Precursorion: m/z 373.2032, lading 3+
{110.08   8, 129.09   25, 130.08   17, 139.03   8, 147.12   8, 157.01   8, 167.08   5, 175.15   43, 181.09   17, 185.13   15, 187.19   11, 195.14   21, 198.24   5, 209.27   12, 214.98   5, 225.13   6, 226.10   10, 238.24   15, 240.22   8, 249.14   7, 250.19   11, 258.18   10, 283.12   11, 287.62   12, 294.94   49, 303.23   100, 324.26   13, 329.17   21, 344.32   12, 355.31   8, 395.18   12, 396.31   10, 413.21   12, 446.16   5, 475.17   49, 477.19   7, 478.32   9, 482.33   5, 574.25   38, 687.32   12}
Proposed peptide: QNSTLVGDKR - 0.99
Modified residues: none | Formula: C45H80N16O17 | Monoisotopic mass: 1116.5887 Da | Precursor error: -0.9 ppm | Matched intensity: 50% | Bonds covered: 6 of 9 | Precursor neutral mass: 1116.588 Da | Order not shown by the fragments: Q1-S3, G7-D8
Fragment matches:
* 175.15 = y1
* 303.23 = y2
* 475.17 = y4
* 238.24 = y4++
* 574.25 = y5
* 287.62 = y5++
* 687.32 = y6
* 344.32 = y6++
* 395.18 = y7++
* 157.01 = y1-H2O
* 225.13 = b2-H2O
* 226.10 = b2-NH3
* 413.21 = b4-H2O
* 214.98 = a2

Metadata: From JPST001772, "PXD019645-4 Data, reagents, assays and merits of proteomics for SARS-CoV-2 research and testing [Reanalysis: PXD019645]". Cell lysates digested, fractionated, analysed by LC-MS/MS on an Orbitrap Fusion Lumos. Digestion was done with trypsin. The peptides were measured on Orbitrap Fusion Lumos. Fragment masses are of low resolution, good to about 0.5 m/z.